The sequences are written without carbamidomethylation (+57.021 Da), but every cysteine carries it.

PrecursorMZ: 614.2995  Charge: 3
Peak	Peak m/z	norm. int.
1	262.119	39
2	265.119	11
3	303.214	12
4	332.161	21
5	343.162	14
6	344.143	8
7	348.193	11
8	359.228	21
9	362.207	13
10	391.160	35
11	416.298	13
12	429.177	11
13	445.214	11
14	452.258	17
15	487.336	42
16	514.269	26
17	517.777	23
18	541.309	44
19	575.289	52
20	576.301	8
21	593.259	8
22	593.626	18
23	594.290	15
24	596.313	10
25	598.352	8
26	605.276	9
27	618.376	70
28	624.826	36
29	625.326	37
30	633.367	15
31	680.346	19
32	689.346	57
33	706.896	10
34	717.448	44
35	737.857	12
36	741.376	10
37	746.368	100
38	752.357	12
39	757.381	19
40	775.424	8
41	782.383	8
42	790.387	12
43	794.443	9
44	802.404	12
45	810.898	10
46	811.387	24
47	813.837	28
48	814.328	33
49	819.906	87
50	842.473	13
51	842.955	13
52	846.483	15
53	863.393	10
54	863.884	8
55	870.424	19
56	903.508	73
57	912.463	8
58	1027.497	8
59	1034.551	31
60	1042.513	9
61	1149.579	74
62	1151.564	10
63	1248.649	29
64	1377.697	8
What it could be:
1) TTFNEVDMGEVMALRK - secure, 99%
Molecular formula: C78H129N21O26S2; Precursor error: -5.0 ppm; Matched intensity: 70%; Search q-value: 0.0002; Source protein: Dihydrolipoyllysine-residue succinyltransferase component of 2-oxoglutarate dehydrogenase complex (sucB, Q1CZK2); Precursor neutral mass: 1839.877 Da; Residues the ladder does not order: R15-K16
Peak labels: 746.368 -> y(13)++, 819.906 -> y(14)++, 1149.579 -> y(10), 903.508 -> y(8), 618.376 -> y(5), 689.346 -> y(12)++, 575.289 -> y(10)++, 717.448 -> y(6), 487.336 -> y(4), 262.119 -> internal FN, 625.326 -> y(11)++ M+1, 624.826 -> y(11)++, 391.160 -> internal FNE, 1034.551 -> y(9), 1248.649 -> y(11), 811.387 -> y(14)-NH3++, 517.777 -> y(9)++, 332.161 -> b(3)-H2O, 359.228 -> y(6)++, 870.424 -> y(15)++, 680.346 -> y(12)-H2O++, 452.258 -> y(8)++, 846.483 -> y(7), 343.162 -> internal NEV, 416.298 -> y(3), 737.857 -> y(13)-NH3++, 303.214 -> y(2), 810.898 -> y(14)-H2O++, 344.143 -> internal EVD, 593.259 -> b(5), 1377.697 -> y(12)

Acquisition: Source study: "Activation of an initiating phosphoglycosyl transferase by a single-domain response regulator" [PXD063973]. Taxon: Myxococcus xanthus DK 1622. Sample details: strain: DK1622 background; material: cells. Proteins were digested with trypsin. The fragmentation method was HCD, and the measurements were made on Orbitrap Exploris 480.